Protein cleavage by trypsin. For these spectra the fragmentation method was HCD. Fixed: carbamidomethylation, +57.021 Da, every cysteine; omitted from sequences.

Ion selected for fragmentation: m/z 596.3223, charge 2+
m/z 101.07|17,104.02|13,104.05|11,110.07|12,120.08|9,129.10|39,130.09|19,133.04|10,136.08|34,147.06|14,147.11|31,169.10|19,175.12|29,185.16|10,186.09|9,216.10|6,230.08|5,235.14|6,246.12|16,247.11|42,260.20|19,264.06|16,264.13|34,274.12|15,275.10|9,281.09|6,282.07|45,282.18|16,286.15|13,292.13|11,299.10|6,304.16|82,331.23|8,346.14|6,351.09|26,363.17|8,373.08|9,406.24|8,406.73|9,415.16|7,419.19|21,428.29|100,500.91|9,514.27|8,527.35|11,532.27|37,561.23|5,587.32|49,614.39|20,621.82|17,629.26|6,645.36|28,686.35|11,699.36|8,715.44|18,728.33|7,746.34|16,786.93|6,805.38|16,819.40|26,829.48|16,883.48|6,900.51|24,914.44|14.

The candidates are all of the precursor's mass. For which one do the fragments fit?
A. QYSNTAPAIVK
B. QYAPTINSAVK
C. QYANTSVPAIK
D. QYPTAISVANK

It's C: QYANTSVPAIK. Matched b and y ions: 4 for A, 5 for B, 11 for C and 3 for D.

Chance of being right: 99%
Fragment matches: a1 (101.07), y1-H2O (129.10), y1-NH3 (130.09), immonium Y (136.08), y1 (147.11), int. PA (169.10), int. AN (186.09), int. NT (216.10), y2 (260.20), a2 (264.13), b2-H2O (274.12), b2-NH3 (275.10), int. PAI (282.18), b2 (292.13), y3 (331.23), b3-NH3 (346.14), b3 (363.17), y8-H2O²⁺ (406.24), y8-NH3²⁺ (406.73), y4 (428.29), y5 (527.35), b5-NH3 (561.23), parent-H2O²⁺ (587.32), y6 (614.39), y7 (715.44), b7-H2O (746.34), y8 (829.48), y9-NH3 (883.48), y9 (900.51), b9-H2O (914.44)
Probable co-eluting peptide: YVATRDNCCILDER (3+), giving y1 (175.12), y2 (304.16), y3 (419.19), y4 (532.27), y5 (645.36), y6 (805.38)